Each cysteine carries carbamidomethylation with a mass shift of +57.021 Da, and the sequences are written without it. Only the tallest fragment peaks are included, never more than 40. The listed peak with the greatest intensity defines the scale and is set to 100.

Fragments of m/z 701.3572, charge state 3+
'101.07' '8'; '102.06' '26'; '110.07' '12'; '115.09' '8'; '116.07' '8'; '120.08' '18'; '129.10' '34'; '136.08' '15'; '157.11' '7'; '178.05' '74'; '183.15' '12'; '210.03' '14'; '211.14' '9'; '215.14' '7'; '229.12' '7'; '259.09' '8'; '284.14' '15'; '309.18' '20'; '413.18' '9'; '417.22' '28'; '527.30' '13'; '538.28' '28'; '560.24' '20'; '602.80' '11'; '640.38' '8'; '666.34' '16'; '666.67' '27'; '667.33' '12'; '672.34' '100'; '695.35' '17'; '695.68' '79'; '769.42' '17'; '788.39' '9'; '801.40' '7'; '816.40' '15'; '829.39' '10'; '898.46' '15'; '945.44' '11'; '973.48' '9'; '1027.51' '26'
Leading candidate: RIQELEEELESERQARS
How sure: 99%
Modified residues: none
Elemental formula: C85H144N28O34
Theoretical neutral mass: 2101.0400 Da
Precursor error: +4.7 ppm
Matched intensity: 46%
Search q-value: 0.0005
Neutral mass: 2101.050 Da
Annotated peaks:
309.18: y5++
417.22: y7++
538.28: y9++
602.80: y10++
667.33: y11++
788.39: y13++
973.48: y16++
527.30: b4
640.38: b5
769.42: b6
898.46: b7
1027.51: b8
816.40: y7-NH3
945.44: y8-NH3
695.35: p-H2O+++
695.68: p-NH3+++
259.09: int EE
101.07: imm Q
102.06: imm E

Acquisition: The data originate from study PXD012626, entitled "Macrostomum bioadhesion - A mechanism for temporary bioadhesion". The sample analysed here came from Macrostomum lignano. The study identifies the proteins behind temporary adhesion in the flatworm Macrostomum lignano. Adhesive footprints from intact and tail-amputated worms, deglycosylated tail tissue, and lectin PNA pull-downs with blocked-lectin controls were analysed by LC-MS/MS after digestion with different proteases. Conditions of this sample: strain: DV1; material: tail tissue; extract: deglycosylated. The digest was prepared with Lys-N. Instrument = Q Exactive; fragmentation = HCD.